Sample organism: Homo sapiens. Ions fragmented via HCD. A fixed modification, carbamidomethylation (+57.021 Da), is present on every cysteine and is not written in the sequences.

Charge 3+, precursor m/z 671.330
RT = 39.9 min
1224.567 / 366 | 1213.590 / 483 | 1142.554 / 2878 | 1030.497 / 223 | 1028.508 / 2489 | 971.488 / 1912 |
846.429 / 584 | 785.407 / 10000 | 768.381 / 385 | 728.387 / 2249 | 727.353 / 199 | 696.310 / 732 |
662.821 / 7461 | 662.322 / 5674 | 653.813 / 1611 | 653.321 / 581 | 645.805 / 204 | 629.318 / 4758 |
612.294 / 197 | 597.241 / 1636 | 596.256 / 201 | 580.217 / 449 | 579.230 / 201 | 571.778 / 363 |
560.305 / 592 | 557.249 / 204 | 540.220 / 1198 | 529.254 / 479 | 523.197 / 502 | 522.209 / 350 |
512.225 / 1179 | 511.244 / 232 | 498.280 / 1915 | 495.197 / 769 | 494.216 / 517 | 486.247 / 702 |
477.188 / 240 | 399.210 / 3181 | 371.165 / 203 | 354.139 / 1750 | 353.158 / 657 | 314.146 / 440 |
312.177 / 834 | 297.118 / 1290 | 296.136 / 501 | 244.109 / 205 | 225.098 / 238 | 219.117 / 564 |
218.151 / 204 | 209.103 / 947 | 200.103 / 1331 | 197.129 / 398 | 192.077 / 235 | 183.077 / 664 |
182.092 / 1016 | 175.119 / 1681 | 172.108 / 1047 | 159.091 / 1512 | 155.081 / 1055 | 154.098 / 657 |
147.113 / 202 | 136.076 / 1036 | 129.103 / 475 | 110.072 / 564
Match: [Gln->pyro-Glu]-QACKLAQSNGWGVMVSHR [high, 90%]
Mods: cyclisation to pyroglutamate on the N-terminus
Monoisotopic mass: 2010.9516 Da
Intensity explained: 52%
Protein match: Beta-enolase (ENO3, P13929)
Protein positions: 355-372
Order not fixed by the main ion series: Q1-A2, C3-S8
Ions assigned:
m/z 110.072: Imm-H
m/z 155.081: a2
m/z 159.091: Imm-W
m/z 172.108: internal AQ-CO
m/z 175.119: y1
m/z 183.077: b2
m/z 200.103: internal AQ
m/z 225.098: internal SH
m/z 244.109: internal GW
m/z 312.177: y2
m/z 399.210: y3
m/z 486.247: y8++
m/z 498.280: y4
m/z 571.778: y10++
m/z 612.294: y5-NH3
m/z 629.318: y5
m/z 728.387: y6
m/z 768.381: y7-NH3
m/z 785.407: y7
m/z 971.488: y8
m/z 1028.508: y9
m/z 1142.554: y10